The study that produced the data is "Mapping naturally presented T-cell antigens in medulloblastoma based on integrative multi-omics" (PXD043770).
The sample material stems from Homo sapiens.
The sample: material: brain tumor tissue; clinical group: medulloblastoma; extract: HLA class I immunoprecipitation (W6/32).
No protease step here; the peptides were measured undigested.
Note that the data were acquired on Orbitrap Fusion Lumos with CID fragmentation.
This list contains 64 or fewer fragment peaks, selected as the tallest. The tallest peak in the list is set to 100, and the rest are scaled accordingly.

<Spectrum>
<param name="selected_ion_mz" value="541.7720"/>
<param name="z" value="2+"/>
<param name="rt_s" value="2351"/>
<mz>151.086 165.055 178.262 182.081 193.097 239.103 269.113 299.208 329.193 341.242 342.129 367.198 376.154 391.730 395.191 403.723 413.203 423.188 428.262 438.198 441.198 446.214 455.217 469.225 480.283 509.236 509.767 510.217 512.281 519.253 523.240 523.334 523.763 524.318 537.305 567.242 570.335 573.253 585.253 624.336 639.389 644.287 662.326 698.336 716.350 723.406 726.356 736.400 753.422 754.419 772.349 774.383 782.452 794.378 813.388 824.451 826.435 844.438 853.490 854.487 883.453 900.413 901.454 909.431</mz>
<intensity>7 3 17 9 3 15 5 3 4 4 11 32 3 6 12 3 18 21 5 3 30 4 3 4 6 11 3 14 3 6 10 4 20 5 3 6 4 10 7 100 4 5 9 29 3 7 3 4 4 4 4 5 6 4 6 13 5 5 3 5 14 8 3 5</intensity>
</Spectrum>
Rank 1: EETVSGLKGY (confidence 99%)
Modified residues: none; Elemental formula: C47H75N11O18; Calculated mass: 1081.5292 Da; Mass error: +0.3 ppm; Backbone bonds with an ion: 8 of 9; Protein: Cleavage and polyadenylation specificity factor subunit 1 (CPSF1, Q10570)
Interpreted peaks: {"182.081": "y1", "239.103": "y2", "299.208": "internal-GLK", "342.129": "b3-H2O", "367.198": "y3", "403.723": "y8-H2O²⁺", "441.198": "b4-H2O", "480.283": "y4", "537.305": "y5", "585.253": "b6-H2O", "624.336": "y6", "698.336": "b7-H2O", "716.350": "b7", "723.406": "y7", "824.451": "y8", "826.435": "b8-H2O", "844.438": "b8", "883.453": "b9-H2O", "901.454": "b9"}